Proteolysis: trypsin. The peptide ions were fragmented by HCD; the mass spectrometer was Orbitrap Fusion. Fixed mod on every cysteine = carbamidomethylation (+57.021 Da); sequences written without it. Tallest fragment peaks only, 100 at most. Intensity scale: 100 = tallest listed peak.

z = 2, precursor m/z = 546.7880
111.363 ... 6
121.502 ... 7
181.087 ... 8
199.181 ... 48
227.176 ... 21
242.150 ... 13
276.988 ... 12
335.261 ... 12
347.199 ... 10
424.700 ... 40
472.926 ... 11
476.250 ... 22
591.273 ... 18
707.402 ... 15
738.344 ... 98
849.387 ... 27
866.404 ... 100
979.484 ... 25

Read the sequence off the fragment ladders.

At charge 2+, a precursor m/z of 546.7880 gives a neutral mass of 1091.561 Da.

y fragments, read from the C-terminus, starting with one water and one proton (19.018):
y(n) 347.199: +328.181 = residues left unassigned
y(n) 476.250: +129.051 = E
y(n) 591.273: +115.023 = D
y(n) 738.344: +147.071 = F
y(n) 866.404: +128.060 = Q
y(n) 979.484: +113.080 = L/I
Interval from the last y ion to the full peptide (MH+): 113.08 = L/I

Sequence with mass gaps: LLQFDE{328.181}. I and L are not distinguished.

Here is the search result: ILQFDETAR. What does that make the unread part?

328.181: TAR, 328.186 by calculation
Calculated mass 1091.561 Da; observed 1091.561 Da.

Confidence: 99%
Peak identities: 199.18 [a2], 227.18 [b2], 242.15 [int(LQ)], 347.20 [y3], 424.70 [y7-H2O++], 476.25 [y4], 591.27 [y5], 738.34 [y6], 866.40 [y7], 979.48 [y8]